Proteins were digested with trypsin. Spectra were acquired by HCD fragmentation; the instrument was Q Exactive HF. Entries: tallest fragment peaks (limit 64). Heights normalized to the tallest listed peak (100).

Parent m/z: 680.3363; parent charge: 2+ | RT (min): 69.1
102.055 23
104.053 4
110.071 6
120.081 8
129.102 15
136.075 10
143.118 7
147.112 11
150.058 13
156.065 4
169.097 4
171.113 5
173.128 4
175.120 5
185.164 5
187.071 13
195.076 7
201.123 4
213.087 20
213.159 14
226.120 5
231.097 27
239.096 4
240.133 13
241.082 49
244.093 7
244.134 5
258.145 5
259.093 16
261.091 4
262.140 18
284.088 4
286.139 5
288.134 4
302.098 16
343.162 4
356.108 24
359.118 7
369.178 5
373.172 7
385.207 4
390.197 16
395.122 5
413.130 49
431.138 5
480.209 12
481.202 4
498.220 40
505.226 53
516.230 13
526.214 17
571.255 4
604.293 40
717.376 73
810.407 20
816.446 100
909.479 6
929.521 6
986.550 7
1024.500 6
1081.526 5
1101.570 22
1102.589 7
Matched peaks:
mz,ion
147.112,y1
262.140,y2
390.197,y3
505.226,y4
604.293,y5
717.376,y6
816.446,y7
929.521,y8
986.550,y9
1101.570,y10
259.093,b2
431.138,b4
129.102,y1-H2O
244.134,y2-H2O
373.172,y3-NH3
241.082,b2-H2O
356.108,b3-H2O
413.130,b4-H2O
526.214,b5-H2O
102.055,a1
231.097,a2
143.118,internal GI-CO
171.113,internal GI
185.164,internal IV-CO
213.159,internal IV
244.093,internal DQ
284.088,internal EDG-H2O
286.139,internal DGI
302.098,internal EDG
343.162,internal VDQ
359.118,internal DQD
385.207,internal DGIV
Call: EEDGIVLVDQDK - 99%
PTMs: none
Theoretical neutral mass: 1358.6565 Da
Precursor mass error: +1.1 ppm
Backbone bonds with an ion: 10 of 11
Order not shown by the fragments: none